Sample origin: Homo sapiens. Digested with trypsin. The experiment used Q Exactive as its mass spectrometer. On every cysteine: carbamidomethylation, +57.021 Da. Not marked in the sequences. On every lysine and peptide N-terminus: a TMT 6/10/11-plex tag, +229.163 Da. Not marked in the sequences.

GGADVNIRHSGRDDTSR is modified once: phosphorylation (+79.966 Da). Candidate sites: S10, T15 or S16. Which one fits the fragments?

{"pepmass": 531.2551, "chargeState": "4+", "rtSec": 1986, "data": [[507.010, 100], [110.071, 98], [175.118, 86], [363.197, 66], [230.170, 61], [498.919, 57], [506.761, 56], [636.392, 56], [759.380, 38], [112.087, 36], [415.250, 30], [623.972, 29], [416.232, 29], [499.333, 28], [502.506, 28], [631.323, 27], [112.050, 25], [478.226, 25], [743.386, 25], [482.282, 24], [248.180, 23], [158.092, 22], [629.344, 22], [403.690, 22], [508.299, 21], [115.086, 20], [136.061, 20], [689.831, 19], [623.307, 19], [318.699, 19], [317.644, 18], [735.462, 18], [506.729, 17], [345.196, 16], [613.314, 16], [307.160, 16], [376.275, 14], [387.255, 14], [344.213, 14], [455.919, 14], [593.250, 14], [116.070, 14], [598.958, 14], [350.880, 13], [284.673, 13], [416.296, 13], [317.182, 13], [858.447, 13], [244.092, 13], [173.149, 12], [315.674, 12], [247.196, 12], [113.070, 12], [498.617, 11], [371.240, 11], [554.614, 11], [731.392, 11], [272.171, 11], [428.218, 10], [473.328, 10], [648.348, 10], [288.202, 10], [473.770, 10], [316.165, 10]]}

It is S10, and not T15, that fits y_3 at 363.197, y_7 2+ at 403.690 and y_4 at 478.226. Take y_3 at 363.197, y_7 2+ at 403.690 and y_4 at 478.226: this evidence fits S10 and not S16. S10 bears the modification, and the peptide is GGADVNIRHS(+79.97)GRDDTSR.

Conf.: high
Fragment ions: immonium H 110.07, immonium R-NH3 112.09, y_1-NH3 158.09, y_1 175.12, intact tag 230.17, internal GAD 244.09, b_2 344.21, y_3 363.20, a_3 387.26, y_7 2+ 403.69, b_3 415.25, y_4 478.23, y_9-H3PO4 2+ 506.73, p-H3PO4 4+ 506.76, p-H3PO4 4+ 13C 507.01, y_5 593.25, b_5 629.34, b_6 743.39